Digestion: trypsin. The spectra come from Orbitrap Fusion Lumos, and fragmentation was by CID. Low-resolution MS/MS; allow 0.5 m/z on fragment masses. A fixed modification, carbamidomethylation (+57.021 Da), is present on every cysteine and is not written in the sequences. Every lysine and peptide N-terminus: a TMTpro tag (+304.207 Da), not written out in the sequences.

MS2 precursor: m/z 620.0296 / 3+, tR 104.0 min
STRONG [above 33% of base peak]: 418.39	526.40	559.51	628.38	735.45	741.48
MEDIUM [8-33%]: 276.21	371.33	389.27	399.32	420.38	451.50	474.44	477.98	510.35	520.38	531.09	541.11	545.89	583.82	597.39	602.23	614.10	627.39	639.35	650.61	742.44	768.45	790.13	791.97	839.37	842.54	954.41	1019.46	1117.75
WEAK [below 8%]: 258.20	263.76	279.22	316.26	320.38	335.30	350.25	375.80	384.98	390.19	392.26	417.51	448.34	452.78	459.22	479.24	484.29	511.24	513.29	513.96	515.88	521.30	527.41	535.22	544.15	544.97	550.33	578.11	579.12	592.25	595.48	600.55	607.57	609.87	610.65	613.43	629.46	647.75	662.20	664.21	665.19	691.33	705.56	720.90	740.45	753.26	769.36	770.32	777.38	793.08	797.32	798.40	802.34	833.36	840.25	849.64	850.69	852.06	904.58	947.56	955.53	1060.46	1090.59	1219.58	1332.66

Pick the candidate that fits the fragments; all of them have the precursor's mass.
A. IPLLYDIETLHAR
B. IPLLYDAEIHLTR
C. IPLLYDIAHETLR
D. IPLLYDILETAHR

B; IPLLYDAEIHLTR. Matched b and y ions: 14 for A, 26 for B, 15 for C and 15 for D.

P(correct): 0.99
Labelled peaks: {"276.21": "y2", "371.33": "y3-H2O or b4++", "384.98": "y6++", "389.27": "y3", "390.19": "y3 13C", "418.39": "b1", "420.38": "y7++", "477.98": "y8++", "510.35": "b6++", "526.40": "y4", "527.41": "y4 13C", "545.89": "b7++", "559.51": "y9++", "600.55": "a3", "614.10": "precursor-H2O+++", "628.38": "b3", "629.46": "b3 13C", "639.35": "y5", "720.90": "y12++", "735.45": "b10++", "741.48": "b4", "742.44": "b4 13C", "768.45": "y6", "769.36": "y6 13C", "791.97": "b11++", "839.37": "y7", "840.25": "y7 13C", "842.54": "b12++", "904.58": "b5", "954.41": "y8", "955.53": "y8 13C", "1019.46": "b6", "1090.59": "b7", "1117.75": "y9", "1219.58": "b8", "1332.66": "b9"}